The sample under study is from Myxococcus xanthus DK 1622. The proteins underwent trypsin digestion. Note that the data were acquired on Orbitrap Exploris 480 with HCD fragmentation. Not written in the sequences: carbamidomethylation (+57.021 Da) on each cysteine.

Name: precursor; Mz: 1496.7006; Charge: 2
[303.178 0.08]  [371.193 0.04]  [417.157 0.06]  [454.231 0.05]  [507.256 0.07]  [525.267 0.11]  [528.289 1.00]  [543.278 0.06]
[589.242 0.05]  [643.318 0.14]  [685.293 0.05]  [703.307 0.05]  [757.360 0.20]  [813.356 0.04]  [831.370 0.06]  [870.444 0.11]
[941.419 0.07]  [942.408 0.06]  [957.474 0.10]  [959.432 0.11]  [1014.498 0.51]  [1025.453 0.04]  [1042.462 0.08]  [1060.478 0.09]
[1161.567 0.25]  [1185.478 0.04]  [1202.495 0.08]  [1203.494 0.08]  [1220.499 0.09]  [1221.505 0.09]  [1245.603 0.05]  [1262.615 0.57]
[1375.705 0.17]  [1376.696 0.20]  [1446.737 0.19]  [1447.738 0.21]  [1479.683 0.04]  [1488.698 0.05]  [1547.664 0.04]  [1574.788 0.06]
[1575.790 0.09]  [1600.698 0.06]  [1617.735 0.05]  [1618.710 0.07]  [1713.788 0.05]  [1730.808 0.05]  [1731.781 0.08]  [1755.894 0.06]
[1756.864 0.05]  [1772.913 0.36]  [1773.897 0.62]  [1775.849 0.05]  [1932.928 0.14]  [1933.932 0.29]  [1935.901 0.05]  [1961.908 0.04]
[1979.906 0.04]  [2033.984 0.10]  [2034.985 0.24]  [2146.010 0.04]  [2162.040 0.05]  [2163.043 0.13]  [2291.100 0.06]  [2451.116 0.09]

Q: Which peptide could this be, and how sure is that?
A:
#1 ELQTACQQTCPTQAITFGSLNDPQQR (99%)

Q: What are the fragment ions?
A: y2 +QR at 303.178 | y4 +PQ at 528.289 | y5 +D at 643.318 | y6 +N at 757.360 | y7 +L at 870.444 | y8 +S at 957.474 | y9 +G at 1014.498 | y10 +F at 1161.567 | y11 +T at 1262.615 | y12 +I at 1375.705 | y13 +A at 1446.737 | y14 +Q at 1574.788 | y16 +PT at 1772.913 | y17 +C at 1932.928 | y18 +T at 2033.984 | y19 +Q at 2162.040 | b3 +ELQ at 371.193 | b5 +TA at 543.278 | b6 +C at 703.307 | b7 +Q at 831.370 | b8 +Q at 959.432 | b9 +T at 1060.478 | b10 +C at 1220.499 | b4-H2O at 454.231 | b5-H2O at 525.267 | b6-H2O at 685.293 | b7-H2O at 813.356 | b8-H2O at 941.419 | b8-NH3 at 942.408 | b9-H2O at 1042.462 | b10-H2O at 1202.495 | int. CQQ at 417.157 | b10-H2O 13C at 1203.494 | b10 13C at 1221.505 | y13 13C at 1447.738 | y14 13C at 1575.790 | y17 13C at 1933.932 | y18 13C at 2034.985

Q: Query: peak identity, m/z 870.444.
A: The ion observed at m/z 870.444 is y7. It represents the last 7 residues (LNDPQQR), charge 1+.

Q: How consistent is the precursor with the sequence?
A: Computed m/z 1496.6980, giving +1.7 ppm error.